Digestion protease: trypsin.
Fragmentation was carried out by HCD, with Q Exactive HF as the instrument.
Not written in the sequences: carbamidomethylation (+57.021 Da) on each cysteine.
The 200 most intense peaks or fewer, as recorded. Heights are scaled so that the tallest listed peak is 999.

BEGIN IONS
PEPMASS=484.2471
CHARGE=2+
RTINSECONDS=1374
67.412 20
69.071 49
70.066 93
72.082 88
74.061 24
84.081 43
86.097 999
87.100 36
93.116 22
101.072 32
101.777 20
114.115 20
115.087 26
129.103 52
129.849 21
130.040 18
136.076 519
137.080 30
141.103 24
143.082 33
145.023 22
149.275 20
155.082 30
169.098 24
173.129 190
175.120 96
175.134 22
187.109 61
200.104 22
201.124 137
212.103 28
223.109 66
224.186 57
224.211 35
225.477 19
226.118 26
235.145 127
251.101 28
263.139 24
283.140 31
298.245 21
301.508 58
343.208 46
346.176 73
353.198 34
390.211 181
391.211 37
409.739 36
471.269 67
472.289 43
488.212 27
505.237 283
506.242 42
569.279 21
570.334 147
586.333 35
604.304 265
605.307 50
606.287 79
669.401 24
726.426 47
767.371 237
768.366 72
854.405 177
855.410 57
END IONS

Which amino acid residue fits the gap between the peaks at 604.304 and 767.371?
Observed 163.067, residue mass 163.063, matched to tyrosine (Y).

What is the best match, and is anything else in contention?
ISYVDQSR [99%]

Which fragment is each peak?
V immonium	72.08
L/I immonium	86.10
L/I immonium+i	87.10
Q immonium	101.07
Y immonium	136.08
Y immonium+i	137.08
a2	173.13
y1	175.12
b2	201.12
internal-SY-28	223.11
internal-YV-28	235.15
internal-SY	251.10
internal-YV	263.14
b3-18	346.18
y3	390.21
y3+i	391.21
y4-17	488.21
y4	505.24
y4+i	506.24
y5	604.30
y5+i	605.31
y6	767.37
y7	854.41
y7+i	855.41

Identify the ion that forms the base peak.
The identity of the m/z 86.097 peak is L/I immonium: the immonium ion of leucine or isoleucine.